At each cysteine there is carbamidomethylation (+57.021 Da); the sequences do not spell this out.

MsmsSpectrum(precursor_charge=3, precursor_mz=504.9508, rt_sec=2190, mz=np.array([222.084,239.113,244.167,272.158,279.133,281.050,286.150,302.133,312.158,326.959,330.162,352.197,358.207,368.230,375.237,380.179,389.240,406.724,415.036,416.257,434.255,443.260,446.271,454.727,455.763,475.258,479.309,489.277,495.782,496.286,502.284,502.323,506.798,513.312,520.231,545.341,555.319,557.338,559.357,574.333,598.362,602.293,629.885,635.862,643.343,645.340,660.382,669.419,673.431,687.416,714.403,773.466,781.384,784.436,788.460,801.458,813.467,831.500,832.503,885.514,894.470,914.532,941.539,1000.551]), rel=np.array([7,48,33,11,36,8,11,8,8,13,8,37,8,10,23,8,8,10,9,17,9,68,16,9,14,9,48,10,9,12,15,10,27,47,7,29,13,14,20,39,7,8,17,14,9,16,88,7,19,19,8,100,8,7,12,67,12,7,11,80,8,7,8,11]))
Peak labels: [(375.237, "y3"), (545.341, "y5"), (673.431, "y6"), (788.460, "y7"), (885.514, "y8"), (443.260, "y8(2+)"), (1000.551, "y9"), (513.312, "b6"), (358.207, "y3-NH3"), (434.255, "y8-H2O(2+)"), (272.158, "int. TGI")]
Proposed peptides: {"AATGIVDPDKGISLR": "90%"}
Monoisotopic mass: 1511.8308 Da | Error: -0.1 ppm | Explained intensity: 24% | Cleavages seen: 6 of 14 | Order taken from the database: A1-V6, G11-I12, S13-R15

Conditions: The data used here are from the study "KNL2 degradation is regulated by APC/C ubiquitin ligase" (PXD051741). The sample was obtained from Arabidopsis thaliana. Experimental condition: extract: IgG bead affinity purification, in-gel tryptic digest. Digestion enzyme: trypsin. For these measurements the instrument was maXis.